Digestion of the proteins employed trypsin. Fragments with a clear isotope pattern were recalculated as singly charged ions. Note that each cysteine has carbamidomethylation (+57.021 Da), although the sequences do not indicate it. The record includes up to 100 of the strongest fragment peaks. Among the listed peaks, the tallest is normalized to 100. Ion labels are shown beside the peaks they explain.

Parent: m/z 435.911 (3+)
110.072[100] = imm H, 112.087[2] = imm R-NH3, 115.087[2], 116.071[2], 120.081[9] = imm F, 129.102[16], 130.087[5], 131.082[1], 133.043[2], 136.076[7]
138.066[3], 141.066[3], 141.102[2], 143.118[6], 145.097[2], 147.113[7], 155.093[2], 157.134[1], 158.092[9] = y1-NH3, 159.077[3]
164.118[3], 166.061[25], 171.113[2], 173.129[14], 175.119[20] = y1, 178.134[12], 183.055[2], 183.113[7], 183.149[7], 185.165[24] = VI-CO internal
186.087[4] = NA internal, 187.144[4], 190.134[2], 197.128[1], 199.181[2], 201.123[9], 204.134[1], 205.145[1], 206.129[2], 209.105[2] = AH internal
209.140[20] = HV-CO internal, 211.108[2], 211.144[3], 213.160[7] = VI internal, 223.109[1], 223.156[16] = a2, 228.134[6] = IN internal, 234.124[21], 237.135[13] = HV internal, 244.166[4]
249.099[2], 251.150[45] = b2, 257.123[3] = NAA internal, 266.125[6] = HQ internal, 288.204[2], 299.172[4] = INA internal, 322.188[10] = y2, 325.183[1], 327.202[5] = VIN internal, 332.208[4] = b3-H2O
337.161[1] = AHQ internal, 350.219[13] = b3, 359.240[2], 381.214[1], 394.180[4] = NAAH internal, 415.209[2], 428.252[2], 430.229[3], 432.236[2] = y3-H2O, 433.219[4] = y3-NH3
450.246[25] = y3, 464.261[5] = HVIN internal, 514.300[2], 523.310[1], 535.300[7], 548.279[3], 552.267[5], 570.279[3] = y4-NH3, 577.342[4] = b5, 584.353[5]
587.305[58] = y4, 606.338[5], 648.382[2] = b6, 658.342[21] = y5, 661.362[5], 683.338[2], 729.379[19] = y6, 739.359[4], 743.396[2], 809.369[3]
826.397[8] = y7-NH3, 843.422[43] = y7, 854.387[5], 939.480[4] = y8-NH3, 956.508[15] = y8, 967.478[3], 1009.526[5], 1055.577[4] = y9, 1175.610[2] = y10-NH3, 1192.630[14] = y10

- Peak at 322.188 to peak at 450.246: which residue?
  The residue mass of glutamine (Q) is 128.059, which matches the gap of 128.058.

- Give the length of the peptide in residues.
  Residues: 11.

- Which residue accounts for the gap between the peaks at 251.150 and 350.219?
  A difference of 99.069 is observed; it matches valine (V), residue mass 99.068.

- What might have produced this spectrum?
  LHVINAAHQFR
Reliability: 0.99

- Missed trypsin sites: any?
  There are none.